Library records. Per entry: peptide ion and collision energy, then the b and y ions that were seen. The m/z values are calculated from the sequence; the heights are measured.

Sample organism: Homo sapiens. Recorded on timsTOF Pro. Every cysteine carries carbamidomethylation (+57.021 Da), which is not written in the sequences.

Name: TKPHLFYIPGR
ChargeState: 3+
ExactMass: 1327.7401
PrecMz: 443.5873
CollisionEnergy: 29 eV
mz: [232.140, 329.193, 362.711, 442.277, 444.242, 464.262, 501.780, 550.306, 577.346, 605.341, 724.414, 752.409, 865.493, 887.477, 1000.561, 1002.552]
intensity: [396, 999, 55, 278, 460, 234, 234, 202, 297, 500, 159, 579, 559, 111, 206, 91]
label: ["y2", "y3", "b6^2+", "y4", "b7^2+", "b4", "y8^2+", "y9^2+", "b5", "y5", "b6", "y6", "y7", "b7", "b8", "y8"]

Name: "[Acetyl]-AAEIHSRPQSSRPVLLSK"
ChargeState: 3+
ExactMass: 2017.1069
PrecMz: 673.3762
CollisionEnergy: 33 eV
mz: [234.145, 314.135, 347.229, 427.219, 460.313, 516.765, 559.381, 564.278, 606.359, 651.310, 656.434, 681.847, 684.410, 727.926, 779.908, 796.455, 807.411, 812.535, 836.450, 852.997, 892.992, 899.567, 917.518, 936.508, 953.037, 1032.522, 1211.711]
intensity: [341, 534, 276, 203, 244, 170, 281, 175, 451, 424, 249, 152, 378, 640, 290, 999, 378, 285, 235, 626, 414, 212, 391, 479, 410, 124, 60]
label: ["y2", "b3", "y3", "b4", "y4", "b9^2+", "y5", "b5", "y11^2+", "b6", "y6", "b12^2+", "y12^2+", "y13^2+", "b14^2+", "y14^2+", "b7", "y7", "b15^2+", "y15^2+", "b16^2+", "y8", "y16^2+", "b17^2+", "y17^2+", "b9", "y11"]

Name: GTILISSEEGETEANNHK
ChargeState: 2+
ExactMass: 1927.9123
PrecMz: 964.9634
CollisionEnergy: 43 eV
mz: [272.160, 284.172, 385.245, 398.215, 498.329, 512.258, 583.295, 585.361, 672.393, 712.337, 801.435, 813.385, 930.478, 942.428, 999.449, 1116.542, 1128.492, 1257.534, 1344.566, 1431.598, 1544.682]
intensity: [348, 252, 999, 296, 176, 228, 324, 212, 192, 108, 116, 132, 168, 208, 156, 204, 252, 80, 264, 252, 40]
label: ["b3", "y2", "b4", "y3", "b5", "y4", "y5", "b6", "b7", "y6", "b8", "y7", "b9", "y8", "y9", "b11", "y10", "y11", "y12", "y13", "y14"]

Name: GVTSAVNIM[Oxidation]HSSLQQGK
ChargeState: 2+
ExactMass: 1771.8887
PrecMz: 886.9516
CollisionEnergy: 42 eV
mz: [332.193, 416.214, 460.251, 515.282, 573.336, 629.325, 660.367, 742.409, 747.400, 884.458, 889.445, 1026.504, 1031.494, 1113.536, 1144.578, 1258.621, 1313.652, 1428.726, 1441.710]
intensity: [532, 999, 211, 541, 339, 358, 321, 302, 422, 394, 284, 385, 431, 431, 412, 92, 238, 302, 247]
label: ["y3", "b5", "y4", "b6", "y5", "b7", "y6", "b8", "y7", "y8", "b9", "b10", "y9", "b11", "y10", "y11", "b13", "y13", "b14"]

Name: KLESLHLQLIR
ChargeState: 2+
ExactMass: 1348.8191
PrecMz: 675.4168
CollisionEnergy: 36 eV
mz: [242.186, 288.203, 371.229, 401.287, 529.346, 571.345, 642.430, 708.404, 779.489, 821.488, 892.573, 979.605, 1062.631, 1108.647, 1221.731]
intensity: [577, 741, 330, 803, 773, 587, 628, 227, 876, 381, 793, 598, 103, 484, 999]
label: ["b2", "y2", "b3", "y3", "y4", "b5", "y5", "b6", "y6", "b7", "y7", "y8", "b9", "y9", "y10"]

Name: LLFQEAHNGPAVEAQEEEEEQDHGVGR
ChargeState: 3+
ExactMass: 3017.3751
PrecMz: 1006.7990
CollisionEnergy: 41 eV
mz: [388.230, 505.756, 513.734, 525.289, 589.801, 631.345, 639.336, 640.316, 642.776, 702.382, 703.857, 707.297, 768.375, 806.845, 839.441, 867.926, 871.367, 897.417, 932.447, 953.484, 996.969, 1010.505, 1026.460, 1033.457, 1061.490, 1090.478, 1155.503, 1194.526, 1284.545, 1323.077, 1394.128, 1406.706]
intensity: [871, 487, 692, 401, 658, 478, 521, 435, 999, 94, 615, 478, 410, 376, 341, 717, 538, 692, 452, 393, 230, 222, 94, 324, 85, 410, 299, 393, 512, 487, 222, 478]
label: ["y4", "b9^2+", "y9^2+", "y5", "b11^2+", "b5", "b12^2+", "y6", "y11^2+", "b6", "b13^2+", "y12^2+", "y7", "y14^2+", "b7", "b16^2+", "y15^2+", "y8", "b17^2+", "b8", "b18^2+", "b9", "y9", "y19^2+", "b19^2+", "y20^2+", "y10", "y22^2+", "y11", "y24^2+", "b25^2+", "b13"]